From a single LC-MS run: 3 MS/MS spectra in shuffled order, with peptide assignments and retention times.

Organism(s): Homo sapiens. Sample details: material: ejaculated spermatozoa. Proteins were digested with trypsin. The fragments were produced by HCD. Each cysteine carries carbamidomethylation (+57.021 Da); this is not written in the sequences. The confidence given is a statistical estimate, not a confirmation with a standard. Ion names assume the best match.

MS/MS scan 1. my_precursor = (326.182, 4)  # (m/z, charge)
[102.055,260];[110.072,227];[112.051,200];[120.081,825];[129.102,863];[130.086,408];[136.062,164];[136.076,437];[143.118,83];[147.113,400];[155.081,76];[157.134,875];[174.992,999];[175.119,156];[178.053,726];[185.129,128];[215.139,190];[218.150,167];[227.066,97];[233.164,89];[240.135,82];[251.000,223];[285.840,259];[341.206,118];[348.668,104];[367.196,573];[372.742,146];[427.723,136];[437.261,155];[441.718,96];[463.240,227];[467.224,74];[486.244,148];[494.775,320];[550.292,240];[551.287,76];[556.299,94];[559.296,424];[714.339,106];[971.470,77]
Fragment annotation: 147.113 is y1 | 218.150 is y2 | 372.742 is y6^2+ | 437.261 is y7^2+ | 494.775 is y8^2+ | 559.296 is y9^2+ | 185.129 is b2 | 486.244 is b8^2+ | 129.102 is y1-H2O | 130.086 is y1-NH3 | 550.292 is y9-H2O^2+ | 157.134 is a2 | 102.055 is imm E
Proposed peptides:
1. AIEDEKRELAK, probability 0.99
RT: 10.0 min

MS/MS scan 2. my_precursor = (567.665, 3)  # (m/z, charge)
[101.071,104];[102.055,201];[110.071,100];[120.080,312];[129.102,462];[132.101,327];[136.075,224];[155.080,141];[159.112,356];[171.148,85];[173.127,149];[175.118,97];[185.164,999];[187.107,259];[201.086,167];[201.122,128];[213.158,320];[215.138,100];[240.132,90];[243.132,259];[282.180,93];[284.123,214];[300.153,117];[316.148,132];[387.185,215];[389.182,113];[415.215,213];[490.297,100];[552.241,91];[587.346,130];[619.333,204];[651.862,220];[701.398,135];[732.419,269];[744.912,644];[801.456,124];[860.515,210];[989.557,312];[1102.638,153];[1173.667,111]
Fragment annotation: 175.118 is y1 | 490.297 is y4 | 619.333 is y5 | 732.419 is y6 | 860.515 is y7 | 989.557 is y8 | 1102.638 is y9 | 1173.667 is y10 | 587.346 is y10^2+ | 651.862 is y11^2+ | 701.398 is y12^2+ | 744.912 is y13^2+ | 801.456 is y14^2+ | 213.158 is b2 | 282.180 is b3-H2O | 185.164 is a2 | 159.112 is internal SV-CO | 173.127 is internal LS-CO | 187.107 is internal SV | 201.086 is internal EA | 201.122 is internal LS | 215.138 is internal TL | 243.132 is internal IE | 300.153 is internal VEA | 316.148 is internal SVE | 387.185 is internal SVEA | 102.055 is imm E
Proposed peptides:
1. VLSVEAIEKLETTLR, probability 0.99
RT: 67.7 min

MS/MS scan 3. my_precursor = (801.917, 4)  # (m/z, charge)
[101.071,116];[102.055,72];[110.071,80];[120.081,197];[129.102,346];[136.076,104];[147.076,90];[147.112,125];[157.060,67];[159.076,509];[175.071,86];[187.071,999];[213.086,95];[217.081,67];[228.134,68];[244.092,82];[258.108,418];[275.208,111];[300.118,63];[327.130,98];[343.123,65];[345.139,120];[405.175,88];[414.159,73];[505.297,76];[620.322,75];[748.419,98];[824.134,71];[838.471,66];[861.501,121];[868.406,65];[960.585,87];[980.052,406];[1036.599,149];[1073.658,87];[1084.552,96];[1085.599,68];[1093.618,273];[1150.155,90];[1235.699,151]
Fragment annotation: 147.112 is y1 | 275.208 is y2 | 505.297 is y4 | 620.322 is y5 | 748.419 is y6 | 861.501 is y7 | 1073.658 is y9 | 980.052 is y17^2+ | 1036.599 is y18^2+ | 1093.618 is y19^2+ | 1150.155 is y20^2+ | 1235.699 is y22^2+ | 824.134 is y22^3+ | 187.071 is b2 | 258.108 is b3 | 345.139 is b4 | 129.102 is y1-H2O | 327.130 is b4-H2O | 414.159 is b5-H2O | 159.076 is a2 | 147.076 is internal SS-CO | 157.060 is internal SS-H2O | 175.071 is internal SS | 217.081 is internal SE | 228.134 is internal NL | 102.055 is imm E
Proposed peptides:
1. DAASSSSEGNLNLGSLEEKEIIVIKDTEKK, probability 0.99
RT: 62.2 min